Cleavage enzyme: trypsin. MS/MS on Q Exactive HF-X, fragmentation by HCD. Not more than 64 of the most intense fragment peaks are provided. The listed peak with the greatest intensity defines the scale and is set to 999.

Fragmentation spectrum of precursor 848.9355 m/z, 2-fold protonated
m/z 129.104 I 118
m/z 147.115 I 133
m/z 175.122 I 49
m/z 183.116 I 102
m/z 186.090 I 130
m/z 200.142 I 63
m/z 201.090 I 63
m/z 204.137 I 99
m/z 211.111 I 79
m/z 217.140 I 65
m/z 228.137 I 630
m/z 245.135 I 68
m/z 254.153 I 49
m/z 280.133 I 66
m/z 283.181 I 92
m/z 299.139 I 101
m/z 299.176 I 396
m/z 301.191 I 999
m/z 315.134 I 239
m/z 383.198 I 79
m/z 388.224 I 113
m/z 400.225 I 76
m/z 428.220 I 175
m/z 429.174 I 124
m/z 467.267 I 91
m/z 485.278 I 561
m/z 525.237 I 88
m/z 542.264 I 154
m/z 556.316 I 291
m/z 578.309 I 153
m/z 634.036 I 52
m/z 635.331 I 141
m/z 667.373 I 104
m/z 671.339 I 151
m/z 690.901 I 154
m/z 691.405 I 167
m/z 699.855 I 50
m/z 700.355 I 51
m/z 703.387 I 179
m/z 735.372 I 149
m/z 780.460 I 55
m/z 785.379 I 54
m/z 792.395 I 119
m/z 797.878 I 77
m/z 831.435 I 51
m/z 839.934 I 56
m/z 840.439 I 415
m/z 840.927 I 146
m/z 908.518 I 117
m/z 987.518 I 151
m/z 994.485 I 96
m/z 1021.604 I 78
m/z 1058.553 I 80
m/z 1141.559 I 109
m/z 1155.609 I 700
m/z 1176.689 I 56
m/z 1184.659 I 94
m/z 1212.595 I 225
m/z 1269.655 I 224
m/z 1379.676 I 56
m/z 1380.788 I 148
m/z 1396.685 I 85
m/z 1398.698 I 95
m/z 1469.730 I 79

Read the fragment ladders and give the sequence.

Neutral mass 1695.856 Da (precursor m/z 848.9355, 2+).

y series | from C-terminus | start H2O + H+ (19.018):
y1 147.115: +128.097 = K
y2 204.137: +57.022 = G
y3 301.191: +97.054 = P
y4 388.224: +87.033 = S
y5 485.278: +97.054 = P
y6 556.316: +71.038 = A
y7 703.387: +147.071 = F
y8 840.439: +137.052 = H
y9 987.518: +147.079 = F
y10 1058.553: +71.035 = A
y11 1155.609: +97.056 = P
y12 1269.655: +114.046 = N
y13 1398.698: +129.043 = E
y14 1469.730: +71.032 = A
Last y ion to whole peptide (MH+): 227.13 = possibly A + R, or L/I + N, or Q + V (order not shown)

Series: b; read from: N-terminus; start: a proton (1.007):
b2 228.137: +227.130 = possibly A + R, or L/I + N, or Q + V (order not shown)
b3 299.176: +71.039 = A
b4 428.220: +129.044 = E
b5 542.264: +114.044 = N
b? 994.485: +452.221 = a gap of unknown composition
b? 1141.559: +147.074 = F
b? 1212.595: +71.036 = A
b? 1396.685: +184.090 = possibly P + S (order not shown)
Interval from the last b ion to the full peptide (MH+ less H2O): 282.17 = a gap of unknown composition

Combined: [227.130 Da]AENPAFHFAPSPGK. These steps give only the mass of each gap.

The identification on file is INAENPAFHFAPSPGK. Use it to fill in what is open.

227.130 = IN (calculated 227.127)
The whole peptide comes to 1695.837 Da, against 1695.856 measured.

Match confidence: 99%
Explained peaks: y1 at 147.12; y2 at 204.14; y3 at 301.19; y4 at 388.22; y5 at 485.28; y6 at 556.32; y7 at 703.39; y8 at 840.44; y9 at 987.52; y10 at 1058.55; y11 at 1155.61; y11^2 at 578.31; y12 at 1269.66; y12^2 at 635.33; y13 at 1398.70; y13^2 at 699.86; y14 at 1469.73; y14^2 at 735.37; y15^2 at 792.40; b2 at 228.14; b3 at 299.18; b4 at 428.22; b5 at 542.26; b9 at 994.49; b10 at 1141.56; b11 at 1212.60; b13 at 1396.69; y1-H2O at 129.10; y3-H2O at 283.18; y5-H2O at 467.27; b2-NH3 at 211.11; b5-NH3 at 525.24; a2 at 200.14; a4 at 400.23; precursor-H2O^2 at 839.93; int. NA at 186.09; int. AE at 201.09; int. NAE at 315.13; int. PAFHFA at 671.34; y13^2 iso1 at 700.36